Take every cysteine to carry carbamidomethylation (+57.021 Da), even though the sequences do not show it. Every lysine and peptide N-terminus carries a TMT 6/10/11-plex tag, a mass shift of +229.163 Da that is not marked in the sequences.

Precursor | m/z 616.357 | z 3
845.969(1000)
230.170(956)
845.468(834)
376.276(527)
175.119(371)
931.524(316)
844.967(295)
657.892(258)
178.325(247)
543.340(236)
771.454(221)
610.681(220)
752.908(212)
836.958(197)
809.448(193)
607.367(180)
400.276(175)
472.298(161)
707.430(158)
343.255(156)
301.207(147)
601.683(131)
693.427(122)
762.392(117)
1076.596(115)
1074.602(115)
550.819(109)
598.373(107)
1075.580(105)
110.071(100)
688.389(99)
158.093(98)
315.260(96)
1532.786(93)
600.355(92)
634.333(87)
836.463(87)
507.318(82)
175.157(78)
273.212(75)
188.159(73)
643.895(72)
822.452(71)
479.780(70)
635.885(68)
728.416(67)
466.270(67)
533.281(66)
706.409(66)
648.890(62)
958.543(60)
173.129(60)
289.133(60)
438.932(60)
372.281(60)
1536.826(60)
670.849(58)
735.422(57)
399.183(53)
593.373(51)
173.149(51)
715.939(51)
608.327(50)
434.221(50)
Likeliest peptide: LEQQKQTVQMR
Confidence in the match: 0.99
Not ruled out: none found
Molecular formula: C73[13C]8H141N21[15N]2O23S | Calculated monoisotopic mass: 1846.0500 Da | Matched intensity: 39% | Cleavages seen: 10 of 10 | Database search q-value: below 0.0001 | Measured neutral mass: 1846.049 Da | Order taken from the database: none
Fragment matches: y1+ +R = 175.119, y3+ +QM = 434.221, y4+ +V = 533.281, y5+ +T = 634.333, y6+ +Q = 762.392, y9++ +QQK = 688.389, y10++ +E = 752.908, b1+ +L = 343.255, b2+ +E = 472.298, b3+ +Q = 600.355, b4+ +Q = 728.416, b5++ +K = 543.340, b6++ +Q = 607.367, b7++ +T = 657.892, b8++ +V = 707.430, b9++ +Q = 771.454, y1-NH3+ = 158.093, y2-NH3+ = 289.133, b7-H2O++ = 648.890, a1+ = 315.260, precursor-NH3+++ = 610.681, cleaved tag = 230.170

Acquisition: The biological source of the sample is Homo sapiens. Cleaved with trypsin. Instrument: Orbitrap Fusion Lumos; fragmentation: HCD.